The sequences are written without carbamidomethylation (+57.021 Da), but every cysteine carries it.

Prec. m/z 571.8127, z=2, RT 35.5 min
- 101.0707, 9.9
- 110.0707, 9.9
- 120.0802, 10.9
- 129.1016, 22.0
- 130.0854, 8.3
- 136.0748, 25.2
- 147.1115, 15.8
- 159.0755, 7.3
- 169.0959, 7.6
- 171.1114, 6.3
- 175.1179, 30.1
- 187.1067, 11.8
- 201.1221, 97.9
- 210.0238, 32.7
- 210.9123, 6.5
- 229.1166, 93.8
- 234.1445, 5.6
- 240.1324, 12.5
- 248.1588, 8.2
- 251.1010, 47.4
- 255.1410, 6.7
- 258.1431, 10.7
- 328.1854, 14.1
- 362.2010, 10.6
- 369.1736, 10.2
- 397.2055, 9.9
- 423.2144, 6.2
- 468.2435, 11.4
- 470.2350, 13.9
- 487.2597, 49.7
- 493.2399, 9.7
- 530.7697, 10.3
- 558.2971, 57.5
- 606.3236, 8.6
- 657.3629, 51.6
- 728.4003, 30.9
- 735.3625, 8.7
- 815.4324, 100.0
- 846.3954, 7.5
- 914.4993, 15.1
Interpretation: DLVSAVAPTNR
Estimated probability: 99%
PTMs: none | Precursor mass error: +1.5 ppm | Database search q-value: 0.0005 | Observed mass: 1141.611 Da
Fragment matches: int. SA at 159.08 | int. AP at 169.10 | int. AV at 171.11 | y1 at 175.12 | int. VS at 187.11 | a2 at 201.12 | b2 at 229.12 | int. VSA-H2O at 240.13 | int. VSA at 258.14 | b3 at 328.19 | b4-H2O at 397.21 | b5-H2O at 468.24 | y4-NH3 at 470.24 | y4 at 487.26 | y5 at 558.30 | y6 at 657.36 | y7 at 728.40 | y8 at 815.43 | y9 at 914.50
Another precursor seems to contribute: DYQELMNTK, charge 2, m/z 571.26; its peaks: y1 at 147.11 | y2 at 248.16 | y3 at 362.20 | y4 at 493.24 | y5 at 606.32 | y6 at 735.36

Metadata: For digestion, trypsin was used. The measurements were made on Q Exactive HF-X.